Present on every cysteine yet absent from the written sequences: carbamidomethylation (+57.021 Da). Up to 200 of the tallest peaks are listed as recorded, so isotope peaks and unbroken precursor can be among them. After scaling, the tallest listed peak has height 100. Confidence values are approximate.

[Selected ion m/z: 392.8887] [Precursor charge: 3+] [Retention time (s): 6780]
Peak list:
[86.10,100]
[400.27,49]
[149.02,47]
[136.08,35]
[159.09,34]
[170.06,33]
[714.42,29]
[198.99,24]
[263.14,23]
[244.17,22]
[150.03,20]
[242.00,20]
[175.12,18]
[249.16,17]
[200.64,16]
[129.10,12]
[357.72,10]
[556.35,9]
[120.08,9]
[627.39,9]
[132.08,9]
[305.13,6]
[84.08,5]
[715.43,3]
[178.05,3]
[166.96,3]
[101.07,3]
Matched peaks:
mz,ion
175.12,y1
400.27,y3
200.64,y3²⁺
556.35,y5
627.39,y6
714.42,y7
357.72,y7²⁺
84.08,Imm-K-NH3
86.10,Imm-L/I
136.08,Imm-Y
159.09,Imm-W
Rank 1: WYLSAGVPKR
Reliability: very strong, 99%
Chemical formula: C56H85N15O13 | Monoisotopic mass: 1175.6451 Da | Error: -0.7 ppm | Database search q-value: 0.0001 | Protein: Lipoprotein (PP_1498, Q88MS1) | Location: 88-97 | Neutral mass: 1175.644 Da | Order not fixed by the main ion series: W1-L3, G6-V7, P8-K9

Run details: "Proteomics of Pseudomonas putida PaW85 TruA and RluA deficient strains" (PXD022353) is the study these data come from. Species: Pseudomonas putida KT2440. The sample: strain: PaW85 (KT2440 isogenic); material: whole cells; genotype: rluA deletion; medium: M9 glucose + casamino acids; time: mid-log phase. Digestion: trypsin. Instrument of acquisition: LTQ Orbitrap XL.